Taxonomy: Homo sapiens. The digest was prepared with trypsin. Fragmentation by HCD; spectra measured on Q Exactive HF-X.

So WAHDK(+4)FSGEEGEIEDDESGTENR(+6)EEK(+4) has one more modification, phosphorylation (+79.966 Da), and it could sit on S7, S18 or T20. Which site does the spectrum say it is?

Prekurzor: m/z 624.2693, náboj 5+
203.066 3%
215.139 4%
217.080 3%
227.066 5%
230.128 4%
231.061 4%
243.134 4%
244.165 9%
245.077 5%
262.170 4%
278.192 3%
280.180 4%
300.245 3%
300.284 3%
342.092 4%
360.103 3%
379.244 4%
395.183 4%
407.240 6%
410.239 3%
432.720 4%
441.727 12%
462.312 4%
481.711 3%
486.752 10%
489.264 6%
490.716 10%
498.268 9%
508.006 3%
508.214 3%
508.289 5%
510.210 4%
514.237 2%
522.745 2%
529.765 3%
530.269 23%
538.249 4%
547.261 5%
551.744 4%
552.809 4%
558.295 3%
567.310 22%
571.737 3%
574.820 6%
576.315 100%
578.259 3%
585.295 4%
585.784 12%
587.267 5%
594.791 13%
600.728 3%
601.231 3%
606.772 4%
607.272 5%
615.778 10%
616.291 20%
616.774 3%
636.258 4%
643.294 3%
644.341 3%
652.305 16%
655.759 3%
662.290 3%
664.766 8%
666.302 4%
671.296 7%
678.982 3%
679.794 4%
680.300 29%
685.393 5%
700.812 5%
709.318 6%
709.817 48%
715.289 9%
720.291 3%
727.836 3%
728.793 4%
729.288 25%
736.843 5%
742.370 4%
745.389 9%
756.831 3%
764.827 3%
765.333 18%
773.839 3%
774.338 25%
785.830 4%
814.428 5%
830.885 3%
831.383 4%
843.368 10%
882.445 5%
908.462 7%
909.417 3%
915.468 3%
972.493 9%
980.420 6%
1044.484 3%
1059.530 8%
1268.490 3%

On the basis of y12^2 at 709.817, b12^2 at 729.288 and y13^2 at 774.338, the site that fits is S7, not S18. Take y12^2 at 709.817, b12^2 at 729.288 and y13^2 at 774.338: this evidence fits S7 and not T20. So it is S7: WAHDK(+4)FS(ph)GEEGEIEDDESGTENR(+6)EEK(+4).

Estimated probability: 0.99
Ion assignments:
| m/z | ion |
|---|---|
| 709.817 | y12^2 |
| 680.300 | b12-H3PO4^2 |
| 729.288 | b12^2 |
| 774.338 | y13^2 |
| 530.269 | y9^2 |
| 765.333 | y13-H2O^2 |
| 652.305 | y11^2 |
| 594.791 | y10^2 |
| 585.784 | y10-H2O^2 |
| 486.752 | y8^2 |
| 615.778 | b11-H3PO4^2 |
| 972.493 | y8 |
| 1059.530 | y9 |
| 664.766 | b11^2 |
| 685.393 | y5 |
| 736.843 | b13-H3PO4^2 |
| 245.077 | int. ED |
| 700.812 | y12-H2O^2 |
| 587.267 | b10-H3PO4^2 |
| 814.428 | y6 |
| 227.066 | int. ED-H2O |
| 831.383 | y14^2 M+1 |
| 395.183 | b3 |
| 231.061 | int. DD |
| 280.180 | y2 |
| 636.258 | b10^2 |
| 510.210 | b4 |
| 342.092 | int. EDD-H2O |
| 262.170 | y2-H2O |
| 785.830 | b13^2 |
| 243.134 | int. EI |
| 215.139 | int. EI-CO |
| 230.128 | a2 |
| 830.885 | y14^2 |
| 571.737 | b9^2 |
| 203.066 | int. DD-CO |
| 360.103 | int. EDD |
| 1044.484 | b9-H3PO4 |
| 643.294 | y11-H2O^2 |
| 217.080 | int. ES |
| 655.759 | b11-H2O^2 |
| 522.745 | b9-H3PO4^2 |